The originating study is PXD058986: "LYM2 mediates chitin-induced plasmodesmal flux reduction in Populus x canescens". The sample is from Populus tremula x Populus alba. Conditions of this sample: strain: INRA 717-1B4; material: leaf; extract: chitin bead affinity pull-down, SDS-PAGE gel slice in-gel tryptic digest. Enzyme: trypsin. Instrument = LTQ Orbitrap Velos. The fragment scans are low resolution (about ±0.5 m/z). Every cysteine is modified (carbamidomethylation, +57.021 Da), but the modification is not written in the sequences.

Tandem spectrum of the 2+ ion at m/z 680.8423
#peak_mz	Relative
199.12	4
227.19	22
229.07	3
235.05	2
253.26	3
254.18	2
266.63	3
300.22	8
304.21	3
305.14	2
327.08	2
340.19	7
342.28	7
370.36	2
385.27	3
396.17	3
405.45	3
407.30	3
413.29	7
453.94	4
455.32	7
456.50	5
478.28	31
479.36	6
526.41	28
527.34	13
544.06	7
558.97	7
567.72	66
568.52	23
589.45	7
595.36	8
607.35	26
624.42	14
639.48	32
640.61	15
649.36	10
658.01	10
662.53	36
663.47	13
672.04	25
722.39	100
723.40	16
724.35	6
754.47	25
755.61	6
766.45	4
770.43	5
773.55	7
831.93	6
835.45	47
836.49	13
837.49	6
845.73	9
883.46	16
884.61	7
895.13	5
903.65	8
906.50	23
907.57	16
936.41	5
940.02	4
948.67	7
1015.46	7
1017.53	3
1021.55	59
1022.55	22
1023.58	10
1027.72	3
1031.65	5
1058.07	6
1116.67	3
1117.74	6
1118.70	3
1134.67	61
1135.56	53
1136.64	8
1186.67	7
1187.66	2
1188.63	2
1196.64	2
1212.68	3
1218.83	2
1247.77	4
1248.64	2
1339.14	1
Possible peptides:
  IILDALEECER, high, 99%
Theoretical neutral mass: 1359.6704 Da
Intensity explained: 60%
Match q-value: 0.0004
Observed mass: 1359.670 Da
Interpreted peaks: 227.19 (b2), 304.21 (y2), 453.94 (y7 2+), 455.32 (b4), 526.41 (b5), 527.34 (b5 13C), 567.72 (y9 2+), 624.42 (y10 2+), 639.48 (b6), 640.61 (b6 13C), 672.04 (prec-H2O 2+), 722.39 (y5), 723.40 (y5 13C), 835.45 (y6), 836.49 (y6 13C), 906.50 (y7), 907.57 (y7 13C), 1021.55 (y8), 1022.55 (y8 13C), 1116.67 (y9-H2O), 1134.67 (y9), 1135.56 (y9 13C), 1186.67 (b10), 1187.66 (b10 13C), 1247.77 (y10), 1248.64 (y10 13C)